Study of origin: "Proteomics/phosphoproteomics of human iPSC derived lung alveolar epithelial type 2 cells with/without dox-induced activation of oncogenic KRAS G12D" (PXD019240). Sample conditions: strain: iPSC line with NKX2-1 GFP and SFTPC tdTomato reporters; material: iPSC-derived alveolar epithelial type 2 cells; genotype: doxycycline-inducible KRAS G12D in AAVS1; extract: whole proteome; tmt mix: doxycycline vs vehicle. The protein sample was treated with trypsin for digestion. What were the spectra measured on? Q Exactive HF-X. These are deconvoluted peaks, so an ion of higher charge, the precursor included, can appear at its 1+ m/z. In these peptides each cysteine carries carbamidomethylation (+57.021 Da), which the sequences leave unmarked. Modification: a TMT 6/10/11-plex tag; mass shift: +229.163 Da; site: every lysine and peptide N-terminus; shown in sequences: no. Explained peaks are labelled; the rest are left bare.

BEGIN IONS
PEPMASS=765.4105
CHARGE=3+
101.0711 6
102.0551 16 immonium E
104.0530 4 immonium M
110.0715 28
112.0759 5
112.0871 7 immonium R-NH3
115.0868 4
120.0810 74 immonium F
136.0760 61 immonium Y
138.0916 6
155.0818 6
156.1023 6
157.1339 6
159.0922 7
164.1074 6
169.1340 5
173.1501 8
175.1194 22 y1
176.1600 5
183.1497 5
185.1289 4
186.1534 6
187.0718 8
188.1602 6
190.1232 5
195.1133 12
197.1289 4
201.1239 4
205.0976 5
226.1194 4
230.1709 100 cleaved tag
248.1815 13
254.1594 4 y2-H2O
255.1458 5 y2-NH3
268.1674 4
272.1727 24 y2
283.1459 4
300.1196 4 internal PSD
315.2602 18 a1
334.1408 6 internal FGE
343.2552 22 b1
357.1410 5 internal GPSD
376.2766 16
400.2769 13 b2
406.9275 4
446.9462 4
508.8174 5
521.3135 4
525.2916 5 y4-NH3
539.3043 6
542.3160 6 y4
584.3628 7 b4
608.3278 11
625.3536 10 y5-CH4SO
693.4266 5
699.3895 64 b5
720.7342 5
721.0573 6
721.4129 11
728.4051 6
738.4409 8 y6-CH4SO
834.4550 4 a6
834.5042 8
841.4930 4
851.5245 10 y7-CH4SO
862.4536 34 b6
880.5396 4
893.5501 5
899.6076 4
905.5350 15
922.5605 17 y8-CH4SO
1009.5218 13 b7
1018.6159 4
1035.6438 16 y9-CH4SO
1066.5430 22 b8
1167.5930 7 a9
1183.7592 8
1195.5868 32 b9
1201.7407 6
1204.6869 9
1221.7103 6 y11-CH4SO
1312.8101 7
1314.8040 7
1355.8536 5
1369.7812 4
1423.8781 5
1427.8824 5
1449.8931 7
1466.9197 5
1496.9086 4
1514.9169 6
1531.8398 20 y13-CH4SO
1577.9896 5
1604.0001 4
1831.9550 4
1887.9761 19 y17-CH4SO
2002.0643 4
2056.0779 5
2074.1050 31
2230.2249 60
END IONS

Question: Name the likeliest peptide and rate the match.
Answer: LGPSDYFGEIALLM[+15.9949]NRPR
How sure: confident